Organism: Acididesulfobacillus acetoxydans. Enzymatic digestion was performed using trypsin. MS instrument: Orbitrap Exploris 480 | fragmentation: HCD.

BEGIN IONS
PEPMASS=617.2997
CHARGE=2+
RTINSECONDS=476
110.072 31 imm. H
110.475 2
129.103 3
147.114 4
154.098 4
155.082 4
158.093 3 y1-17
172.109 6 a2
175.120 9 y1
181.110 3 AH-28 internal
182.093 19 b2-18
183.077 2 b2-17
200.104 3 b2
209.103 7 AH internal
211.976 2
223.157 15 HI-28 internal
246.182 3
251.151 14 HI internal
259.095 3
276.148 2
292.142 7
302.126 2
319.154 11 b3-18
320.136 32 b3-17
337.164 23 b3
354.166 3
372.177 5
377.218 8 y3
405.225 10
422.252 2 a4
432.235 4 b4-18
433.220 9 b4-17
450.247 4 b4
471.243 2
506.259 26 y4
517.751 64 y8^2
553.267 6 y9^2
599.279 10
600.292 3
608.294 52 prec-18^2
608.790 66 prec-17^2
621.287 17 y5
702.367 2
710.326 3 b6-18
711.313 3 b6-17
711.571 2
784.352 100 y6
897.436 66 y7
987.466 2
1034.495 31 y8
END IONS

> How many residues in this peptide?
A total of 10 residues.

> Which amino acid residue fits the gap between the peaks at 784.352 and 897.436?
Between the peaks lies a gap of 113.084, matching leucine or isoleucine (L/I), for which the residue mass is 113.084.

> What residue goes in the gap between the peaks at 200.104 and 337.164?
The residue matching the gap of 137.060 is histidine (H), residue mass 137.059.

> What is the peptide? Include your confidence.
#1 QAHIYDETTR, 0.99

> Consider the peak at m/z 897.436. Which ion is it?
The annotation at m/z 897.436 is y7, which stands for the last 7 residues (IYDETTR), charge 1+.